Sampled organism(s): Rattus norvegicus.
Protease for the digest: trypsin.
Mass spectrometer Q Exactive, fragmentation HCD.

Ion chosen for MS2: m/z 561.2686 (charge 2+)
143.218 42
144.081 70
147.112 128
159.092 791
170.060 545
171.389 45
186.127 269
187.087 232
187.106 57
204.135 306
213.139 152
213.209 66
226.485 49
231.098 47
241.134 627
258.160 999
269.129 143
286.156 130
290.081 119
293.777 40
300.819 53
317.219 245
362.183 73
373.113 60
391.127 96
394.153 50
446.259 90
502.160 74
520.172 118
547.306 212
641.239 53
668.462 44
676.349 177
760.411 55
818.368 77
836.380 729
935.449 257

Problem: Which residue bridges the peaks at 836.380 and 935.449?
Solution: Measured gap 99.069 versus residue mass 99.068: a match to valine (V).

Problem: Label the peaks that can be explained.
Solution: 147.112 (y1+) | 159.092 (imm(W)) | 187.106 (y2-NH3+) | 204.135 (y2+) | 231.098 (int. ET) | 258.160 (a2+) | 286.156 (b2+) | 290.081 (int. C(+57.02)E) | 317.219 (y3+) | 391.127 (int. C(+57.02)ET) | 446.259 (y4+) | 520.172 (int. C(+57.02)ETE) | 547.306 (y5+) | 676.349 (y6+) | 818.368 (y7-H2O+) | 836.380 (y7+) | 935.449 (y8+)

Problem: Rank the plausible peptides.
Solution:
1. WVC(+57.02)ETELGK (almost certain)

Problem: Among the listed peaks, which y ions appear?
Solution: y1, y2, y3, y4, y5, y6, y7 and y8.

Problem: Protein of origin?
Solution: Asialoglycoprotein receptor 1 (Asgr1, P02706), residues 274 to 282.

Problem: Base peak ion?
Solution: The ion a2+ gives the peak at m/z 258.160; it corresponds to the first 2 residues (WV), charge 1+, minus CO.